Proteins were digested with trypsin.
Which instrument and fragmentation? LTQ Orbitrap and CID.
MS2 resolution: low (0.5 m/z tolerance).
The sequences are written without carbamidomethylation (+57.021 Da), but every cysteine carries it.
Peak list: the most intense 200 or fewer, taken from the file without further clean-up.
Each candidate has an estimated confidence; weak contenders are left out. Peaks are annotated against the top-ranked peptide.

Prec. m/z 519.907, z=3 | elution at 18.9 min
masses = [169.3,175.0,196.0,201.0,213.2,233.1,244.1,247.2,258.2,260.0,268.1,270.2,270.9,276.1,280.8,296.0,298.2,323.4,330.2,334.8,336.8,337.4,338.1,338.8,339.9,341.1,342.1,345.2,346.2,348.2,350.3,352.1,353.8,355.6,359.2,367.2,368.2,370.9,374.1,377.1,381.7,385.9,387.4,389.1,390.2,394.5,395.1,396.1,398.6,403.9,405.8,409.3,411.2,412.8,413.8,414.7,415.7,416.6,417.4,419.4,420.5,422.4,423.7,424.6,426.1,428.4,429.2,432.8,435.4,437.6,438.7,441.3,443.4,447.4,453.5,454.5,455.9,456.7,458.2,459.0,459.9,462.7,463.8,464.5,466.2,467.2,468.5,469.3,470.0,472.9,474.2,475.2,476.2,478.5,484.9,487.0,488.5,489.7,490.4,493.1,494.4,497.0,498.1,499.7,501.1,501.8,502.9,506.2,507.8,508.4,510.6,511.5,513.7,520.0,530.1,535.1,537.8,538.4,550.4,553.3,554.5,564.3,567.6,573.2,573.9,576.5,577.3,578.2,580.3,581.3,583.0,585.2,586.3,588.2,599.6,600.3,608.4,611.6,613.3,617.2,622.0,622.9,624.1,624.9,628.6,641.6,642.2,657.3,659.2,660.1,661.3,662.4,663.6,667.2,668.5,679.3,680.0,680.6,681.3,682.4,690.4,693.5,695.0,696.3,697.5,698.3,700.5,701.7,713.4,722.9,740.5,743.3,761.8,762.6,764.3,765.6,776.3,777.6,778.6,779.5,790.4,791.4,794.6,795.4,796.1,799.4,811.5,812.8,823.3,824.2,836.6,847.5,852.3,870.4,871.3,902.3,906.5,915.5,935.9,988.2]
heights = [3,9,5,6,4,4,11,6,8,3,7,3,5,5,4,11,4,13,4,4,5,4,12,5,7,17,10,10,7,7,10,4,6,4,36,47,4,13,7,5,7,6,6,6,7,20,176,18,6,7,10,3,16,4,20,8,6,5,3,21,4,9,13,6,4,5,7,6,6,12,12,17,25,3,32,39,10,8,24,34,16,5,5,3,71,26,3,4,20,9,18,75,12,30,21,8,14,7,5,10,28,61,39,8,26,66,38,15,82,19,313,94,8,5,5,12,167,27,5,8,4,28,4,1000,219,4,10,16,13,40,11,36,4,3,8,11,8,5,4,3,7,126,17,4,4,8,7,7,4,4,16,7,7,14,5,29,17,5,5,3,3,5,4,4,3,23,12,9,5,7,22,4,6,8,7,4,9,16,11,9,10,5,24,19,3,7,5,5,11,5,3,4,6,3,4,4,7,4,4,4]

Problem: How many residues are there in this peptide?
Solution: Length: 15 residues.

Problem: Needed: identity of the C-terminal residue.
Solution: Lysine [K].

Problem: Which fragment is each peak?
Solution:
- 459.0: y8++
- 494.4: y9++ +A
- 537.8: y10++ +S
- 573.2: y11++ +A
- 622.9: y12++ +V
- 679.3: y13++ +L
- 395.1: b4-H2O
- 466.2: b5-H2O
- 396.1: b4-H2O iso1
- 467.2: b5-H2O iso1

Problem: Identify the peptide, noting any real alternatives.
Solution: EALVASAEDHGSDEK (0.99)

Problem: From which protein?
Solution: CCT-beta (Tb11.42.0003, Q386W9), residues 138 to 152.

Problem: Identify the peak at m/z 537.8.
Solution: The peak at m/z 537.8 is assigned to y10++, which represents the last 10 residues (SAEDHGSDEK), charge 2+.